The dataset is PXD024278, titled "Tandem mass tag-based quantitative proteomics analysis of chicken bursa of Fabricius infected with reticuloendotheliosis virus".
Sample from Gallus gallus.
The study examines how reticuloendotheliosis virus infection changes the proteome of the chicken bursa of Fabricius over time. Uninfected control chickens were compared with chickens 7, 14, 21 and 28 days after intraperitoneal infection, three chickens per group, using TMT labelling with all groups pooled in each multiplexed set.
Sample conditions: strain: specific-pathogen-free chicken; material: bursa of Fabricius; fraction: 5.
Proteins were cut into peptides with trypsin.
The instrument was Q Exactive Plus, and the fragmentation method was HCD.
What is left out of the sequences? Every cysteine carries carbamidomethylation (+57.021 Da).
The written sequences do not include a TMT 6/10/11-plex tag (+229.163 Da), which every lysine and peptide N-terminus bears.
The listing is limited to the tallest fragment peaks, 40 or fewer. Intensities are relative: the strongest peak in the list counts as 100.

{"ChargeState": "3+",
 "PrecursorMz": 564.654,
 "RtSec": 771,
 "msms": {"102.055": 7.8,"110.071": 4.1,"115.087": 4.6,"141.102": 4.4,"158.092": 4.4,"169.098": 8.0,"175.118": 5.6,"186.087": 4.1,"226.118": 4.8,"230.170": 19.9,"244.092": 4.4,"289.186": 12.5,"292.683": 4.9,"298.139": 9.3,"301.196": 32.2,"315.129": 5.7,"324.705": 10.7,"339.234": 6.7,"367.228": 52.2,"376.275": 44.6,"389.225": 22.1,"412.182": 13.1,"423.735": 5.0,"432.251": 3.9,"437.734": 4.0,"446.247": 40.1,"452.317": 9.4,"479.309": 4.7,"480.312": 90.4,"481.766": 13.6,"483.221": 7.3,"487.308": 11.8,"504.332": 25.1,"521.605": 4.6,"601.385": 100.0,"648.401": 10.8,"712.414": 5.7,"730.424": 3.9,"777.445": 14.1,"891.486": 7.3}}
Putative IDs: {"HIPAENAEPQK": "high, 99%"}
Modified residues: only the fixed ones
Molecular formula: C69[13C]8H124N18[15N]2O22
Theoretical neutral mass: 1690.9408 Da
Bond coverage: 10 of 10
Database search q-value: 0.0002
Protein: SON DNA and RNA binding protein (SON, A0A8V0YE42)
Fragment assignments: E immonium (102.055) | H immonium (110.071) | internal-PA-CO (141.102) | internal-NA-CO (158.092) | internal-PA (169.098) | internal-NA (186.087) | internal-PQ (226.118) | whole tag (230.170) | internal-EN (244.092) | b3^2 (289.186) | y3-NH3^2 (292.683) | internal-PAE (298.139) | y3^2 (301.196) | internal-AEN (315.129) | b4^2 (324.705) | a1 (339.234) | b1 (367.228) | y1 (376.275) | b5^2 (389.225) | internal-PAEN (412.182) | b6-NH3^2 (437.734) | b6^2 (446.247) | a2 (452.317) | b2 (480.312) | b7^2 (481.766) | internal-PAENA (483.221) | y2-NH3 (487.308) | y2 (504.332) | y3 (601.385) | b4 (648.401) | y4-H2O (712.414) | y4 (730.424) | b5 (777.445) | b6 (891.486)